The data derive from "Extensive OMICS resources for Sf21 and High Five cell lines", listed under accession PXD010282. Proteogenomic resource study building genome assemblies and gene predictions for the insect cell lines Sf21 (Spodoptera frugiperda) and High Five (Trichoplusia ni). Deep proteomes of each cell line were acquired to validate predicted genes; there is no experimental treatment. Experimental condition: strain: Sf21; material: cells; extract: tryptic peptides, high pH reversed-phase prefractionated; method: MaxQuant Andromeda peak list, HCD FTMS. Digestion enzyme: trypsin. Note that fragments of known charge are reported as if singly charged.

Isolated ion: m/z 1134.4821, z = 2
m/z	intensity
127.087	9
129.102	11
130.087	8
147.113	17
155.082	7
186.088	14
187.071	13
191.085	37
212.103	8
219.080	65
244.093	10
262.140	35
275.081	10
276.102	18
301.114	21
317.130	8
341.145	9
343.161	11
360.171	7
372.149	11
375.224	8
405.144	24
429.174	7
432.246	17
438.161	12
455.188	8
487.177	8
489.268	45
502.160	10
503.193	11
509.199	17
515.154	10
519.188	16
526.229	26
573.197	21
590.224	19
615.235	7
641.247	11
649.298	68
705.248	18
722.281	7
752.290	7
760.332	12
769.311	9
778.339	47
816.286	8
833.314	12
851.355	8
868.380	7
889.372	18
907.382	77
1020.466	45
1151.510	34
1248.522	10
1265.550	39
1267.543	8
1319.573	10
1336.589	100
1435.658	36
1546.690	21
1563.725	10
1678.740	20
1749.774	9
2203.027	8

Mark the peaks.
129.102 y(1)-18 | 130.087 y(1)-17 | 147.113 y(1) | 155.082 b(2)-64 | 186.088 NA internal | 187.071 GE internal | 191.085 a(2) | 212.103 b(3)-64 | 219.080 b(2) | 244.093 EN internal | 262.140 y(2) | 275.081 C(cam)GG internal | 276.102 b(3) | 301.114 GEN internal | 317.130 ANM internal | 341.145 b(4)-64 | 343.161 DQV internal | 372.149 AGEN internal | 375.224 y(3) | 405.144 b(4) | 429.174 NADQ internal | 432.246 y(4) | 455.188 b(5)-64 | 489.268 y(5) | 502.160 b(5)-17 | 519.188 b(5) | 526.229 b(6)-64 | 573.197 b(6)-17 | 590.224 b(6) | 649.298 y(6) | 705.248 b(7) | 760.332 y(7)-18 | 769.311 b(8)-64 | 778.339 y(7) | 816.286 b(8)-17 | 833.314 b(8) | 868.380 b(9)-64 | 889.372 y(8)-18 | 907.382 y(8) | 1020.466 y(9) | 1151.510 y(10) | 1265.550 y(11) | 1319.573 y(12)-17 | 1336.589 y(12) | 1435.658 y(13) | 1546.690 y(14)-17 | 1563.725 y(14) | 1678.740 y(15) | 1749.774 y(16)

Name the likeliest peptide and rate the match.
* M(ox)AGENADQVANMIEEC(cam)GGIDK (99%)

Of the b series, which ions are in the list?
b2, b3, b4, b5, b6, b7 and b8.

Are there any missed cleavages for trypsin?
There are none.

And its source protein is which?
Importin subunit alpha (LOC126912176, A0A2H1V517, Spodoptera frugiperda), residues 438 to 458 (other genes whose proteins hold it: 1).

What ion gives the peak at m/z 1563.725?
m/z 1563.725 is due to y(14), that is, the last 14 residues (QVANMIEECGGIDK), charge 1+.